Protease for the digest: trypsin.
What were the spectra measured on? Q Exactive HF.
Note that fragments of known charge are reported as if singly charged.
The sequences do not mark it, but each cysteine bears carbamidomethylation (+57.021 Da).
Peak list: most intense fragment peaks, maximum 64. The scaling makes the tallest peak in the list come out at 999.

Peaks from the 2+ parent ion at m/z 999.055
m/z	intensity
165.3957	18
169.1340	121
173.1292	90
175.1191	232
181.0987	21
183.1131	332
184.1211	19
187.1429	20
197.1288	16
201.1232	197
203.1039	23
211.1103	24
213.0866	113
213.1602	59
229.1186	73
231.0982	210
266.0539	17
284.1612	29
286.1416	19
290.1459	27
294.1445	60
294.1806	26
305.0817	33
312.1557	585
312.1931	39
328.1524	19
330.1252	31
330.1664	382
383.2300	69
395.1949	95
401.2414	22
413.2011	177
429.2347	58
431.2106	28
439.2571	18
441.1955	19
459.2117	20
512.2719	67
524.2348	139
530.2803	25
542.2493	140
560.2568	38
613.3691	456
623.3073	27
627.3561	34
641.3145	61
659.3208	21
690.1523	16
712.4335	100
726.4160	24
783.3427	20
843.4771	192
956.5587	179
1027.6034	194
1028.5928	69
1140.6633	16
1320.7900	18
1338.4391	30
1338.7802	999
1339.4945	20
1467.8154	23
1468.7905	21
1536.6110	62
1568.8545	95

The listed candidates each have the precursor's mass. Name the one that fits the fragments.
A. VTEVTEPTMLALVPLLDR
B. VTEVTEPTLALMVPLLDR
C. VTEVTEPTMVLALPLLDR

B, peptide VTEVTEPTLALMVPLLDR. Matched b and y ion counts: 13 for A, 16 for B and 12 for C.

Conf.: confident
Annotated peaks:
- 175.1191: y1
- 290.1459: y2
- 613.3691: y5
- 712.4335: y6
- 843.4771: y7
- 956.5587: y8
- 1027.6034: y9
- 1140.6633: y10
- 1338.7802: y12
- 1467.8154: y13
- 1568.8545: y14
- 201.1232: b2
- 330.1664: b3
- 429.2347: b4
- 530.2803: b5
- 659.3208: b6
- 183.1131: b2-H2O
- 312.1557: b3-H2O
- 512.2719: b5-H2O
- 641.3145: b6-H2O
- 173.1292: a2
- 401.2414: a4
- 169.1340: VP-CO internal
- 197.1288: VP internal
- 203.1039: TE-CO internal
- 213.0866: TE-H2O internal
- 229.1186: EV internal
- 231.0982: TE internal
- 294.1806: PTL-H2O internal
- 312.1931: PTL internal
- 328.1524: TEP internal
- 383.2300: PTLA internal
- 431.2106: TEVT internal
- 439.2571: PLLD internal
- 459.2117: EVTE internal
- 627.3561: PTLALM internal